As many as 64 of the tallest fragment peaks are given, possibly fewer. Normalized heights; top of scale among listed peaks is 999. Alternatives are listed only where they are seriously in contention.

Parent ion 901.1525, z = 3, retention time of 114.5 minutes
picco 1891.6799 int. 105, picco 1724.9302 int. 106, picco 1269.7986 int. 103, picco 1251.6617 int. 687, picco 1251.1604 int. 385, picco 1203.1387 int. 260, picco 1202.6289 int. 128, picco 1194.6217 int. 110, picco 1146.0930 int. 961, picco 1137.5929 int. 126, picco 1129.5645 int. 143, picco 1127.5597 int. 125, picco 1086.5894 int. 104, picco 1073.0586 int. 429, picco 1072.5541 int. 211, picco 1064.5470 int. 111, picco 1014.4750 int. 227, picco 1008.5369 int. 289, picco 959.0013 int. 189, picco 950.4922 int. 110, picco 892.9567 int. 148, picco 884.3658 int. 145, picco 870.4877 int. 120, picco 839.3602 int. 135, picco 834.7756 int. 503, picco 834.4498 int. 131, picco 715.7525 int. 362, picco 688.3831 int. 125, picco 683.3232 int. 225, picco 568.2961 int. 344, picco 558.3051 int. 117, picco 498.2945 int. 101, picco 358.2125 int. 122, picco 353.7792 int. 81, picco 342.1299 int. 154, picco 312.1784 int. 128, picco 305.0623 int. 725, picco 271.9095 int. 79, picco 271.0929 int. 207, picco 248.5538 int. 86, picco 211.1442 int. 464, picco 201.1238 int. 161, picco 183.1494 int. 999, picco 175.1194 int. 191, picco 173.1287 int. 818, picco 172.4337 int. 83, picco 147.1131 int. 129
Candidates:
- SLPIFEVQRPFLFLLW(+31.99)DQQHR | fairly high
Molecular formula: C128H189N33O32; Theoretical neutral mass: 2700.4176 Da; Explained intensity: 47%; Backbone bonds with an ion: 10 of 20
Fragment annotation:
175.12 → y1
312.18 → y2
568.30 → y4
683.32 → y5
1014.48 → y7
1127.56 → y8
1072.55 → y16^2+
1146.09 → y17^2+
1202.63 → y18^2+
1251.16 → y19^2+
201.12 → b2
884.37 → y6-NH3
173.13 → a2
358.21 → internal PIF
1073.06 → y16^2+ 13C
1203.14 → y18^2+ 13C
1251.66 → y19^2+ 13C

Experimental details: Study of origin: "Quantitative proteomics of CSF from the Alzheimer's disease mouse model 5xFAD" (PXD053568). Derived from Mus musculus. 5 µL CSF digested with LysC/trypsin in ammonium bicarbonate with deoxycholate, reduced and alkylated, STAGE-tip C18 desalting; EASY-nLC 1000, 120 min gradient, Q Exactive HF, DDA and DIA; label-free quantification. The sample: material: cerebrospinal fluid. Protein cleavage by trypsin. Precursors were fragmented using HCD; instrument: Q Exactive HF.